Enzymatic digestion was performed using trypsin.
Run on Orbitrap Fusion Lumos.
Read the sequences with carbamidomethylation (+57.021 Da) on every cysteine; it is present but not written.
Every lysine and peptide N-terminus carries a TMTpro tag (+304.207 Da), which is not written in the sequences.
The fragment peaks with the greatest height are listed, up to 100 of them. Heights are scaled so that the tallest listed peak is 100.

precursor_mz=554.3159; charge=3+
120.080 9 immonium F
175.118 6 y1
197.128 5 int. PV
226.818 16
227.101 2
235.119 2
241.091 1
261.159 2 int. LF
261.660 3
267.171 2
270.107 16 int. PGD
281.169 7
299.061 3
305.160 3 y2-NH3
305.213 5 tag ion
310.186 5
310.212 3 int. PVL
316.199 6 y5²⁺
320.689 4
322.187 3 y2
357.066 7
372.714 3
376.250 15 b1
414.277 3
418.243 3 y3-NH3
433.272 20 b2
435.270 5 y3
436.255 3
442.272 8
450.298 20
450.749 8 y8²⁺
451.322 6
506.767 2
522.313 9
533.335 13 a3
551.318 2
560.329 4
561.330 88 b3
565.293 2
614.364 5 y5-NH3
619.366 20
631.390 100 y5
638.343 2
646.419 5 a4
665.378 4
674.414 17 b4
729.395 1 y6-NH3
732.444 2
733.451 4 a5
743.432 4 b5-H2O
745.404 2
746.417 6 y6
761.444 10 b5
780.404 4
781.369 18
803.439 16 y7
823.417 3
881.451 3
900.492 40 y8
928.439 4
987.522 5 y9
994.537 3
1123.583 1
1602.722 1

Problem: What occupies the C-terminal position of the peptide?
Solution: Arginine, written R.

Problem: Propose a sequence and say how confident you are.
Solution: AGQLSPGDPVLFR (confidence 0.99)

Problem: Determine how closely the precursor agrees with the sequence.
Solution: The calculated m/z is 554.3162, so the error is -0.6 ppm.